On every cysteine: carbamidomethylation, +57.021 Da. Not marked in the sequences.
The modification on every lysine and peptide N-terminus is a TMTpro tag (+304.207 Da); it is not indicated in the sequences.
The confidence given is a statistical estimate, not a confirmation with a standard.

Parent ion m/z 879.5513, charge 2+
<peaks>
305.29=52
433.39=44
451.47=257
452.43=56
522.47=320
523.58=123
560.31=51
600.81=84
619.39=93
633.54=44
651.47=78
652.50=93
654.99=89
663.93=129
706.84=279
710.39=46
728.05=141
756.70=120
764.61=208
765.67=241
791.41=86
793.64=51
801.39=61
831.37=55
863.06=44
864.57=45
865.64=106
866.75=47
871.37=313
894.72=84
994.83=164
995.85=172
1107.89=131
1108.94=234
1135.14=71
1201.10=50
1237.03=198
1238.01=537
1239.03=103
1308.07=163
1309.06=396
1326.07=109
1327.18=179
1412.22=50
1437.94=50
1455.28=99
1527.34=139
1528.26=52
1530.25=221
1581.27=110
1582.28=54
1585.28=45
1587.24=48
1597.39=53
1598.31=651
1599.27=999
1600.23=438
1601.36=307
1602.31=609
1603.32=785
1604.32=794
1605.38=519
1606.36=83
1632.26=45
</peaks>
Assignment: QKELEAK
Confidence in the match: high, 99%
PTMs: only the fixed ones | Elemental formula: C60[13C]21H139N13[15N]6O22 | Calculated mass: 1757.0869 Da | Precursor mass error: +0.7 ppm | Cleavages seen: 6 of 6 | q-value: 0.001 | Measured neutral mass: 1757.088 Da
Peak annotations:
m/z 522.47: y2
m/z 451.47: y1
m/z 764.61: y4
m/z 1237.03: b5
m/z 994.83: b3
m/z 1308.07: b6 or y6-H2O
m/z 1107.89: b4
m/z 523.58: y2 isotope
m/z 1326.07: y6
m/z 865.64: b2
m/z 651.47: y3
m/z 452.43: y1 isotope
m/z 866.75: b2 isotope
m/z 633.54: y3-H2O
m/z 433.39: b1

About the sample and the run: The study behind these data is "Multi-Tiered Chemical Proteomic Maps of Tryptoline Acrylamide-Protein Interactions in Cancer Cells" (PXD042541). The specimen is from Homo sapiens. Experimental condition: strain: Ramos; material: cells. The digest was prepared with trypsin. Fragmentation = CID. MS2 resolution: low (0.5 m/z tolerance).